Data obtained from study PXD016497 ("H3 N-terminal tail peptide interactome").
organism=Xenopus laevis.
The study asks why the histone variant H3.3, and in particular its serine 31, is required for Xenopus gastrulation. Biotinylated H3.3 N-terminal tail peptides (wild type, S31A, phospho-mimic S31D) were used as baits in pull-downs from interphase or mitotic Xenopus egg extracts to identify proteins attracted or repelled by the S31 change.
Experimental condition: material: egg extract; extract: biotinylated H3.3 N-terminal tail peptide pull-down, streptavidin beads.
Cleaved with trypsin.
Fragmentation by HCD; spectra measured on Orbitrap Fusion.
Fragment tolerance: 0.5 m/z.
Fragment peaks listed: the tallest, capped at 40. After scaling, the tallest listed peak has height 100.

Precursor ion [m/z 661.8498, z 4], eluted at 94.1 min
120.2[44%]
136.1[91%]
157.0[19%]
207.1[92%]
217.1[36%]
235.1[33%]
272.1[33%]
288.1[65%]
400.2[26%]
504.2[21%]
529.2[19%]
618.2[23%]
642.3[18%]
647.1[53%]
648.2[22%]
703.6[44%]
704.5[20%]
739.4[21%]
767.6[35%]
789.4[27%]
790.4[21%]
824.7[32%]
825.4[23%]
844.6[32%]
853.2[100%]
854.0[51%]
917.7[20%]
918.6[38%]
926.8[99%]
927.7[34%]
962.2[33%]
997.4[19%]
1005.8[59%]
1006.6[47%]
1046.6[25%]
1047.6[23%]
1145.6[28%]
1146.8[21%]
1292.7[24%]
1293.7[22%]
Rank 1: AYSEALSAFGNGALFVEKFIEKPR (99%)
Formula: C123H186N30O35
Calculated monoisotopic mass: 2643.3697 Da
Intensity explained: 73%
Bonds covered: 17 of 23
Identified fragments:
120.2: imm F
136.1: imm Y
157.0: y1-H2O
207.1: a2
235.1: b2
272.1: y2
400.2: y3
504.2: b5-H2O
529.2: y4
618.2: y16³⁺ or b6-NH3
642.3: y5
647.1: y10²⁺
703.6: y11²⁺
739.4: y12²⁺
767.6: y13²⁺
789.4: y6
824.7: y14²⁺
853.2: y15²⁺
917.7: y16-H2O²⁺ or y7
926.8: y16²⁺
962.2: y17²⁺
997.4: b10
1005.8: y18²⁺
1046.6: y8
1145.6: y9
1146.8: y9+i
1292.7: y10
1293.7: y10+i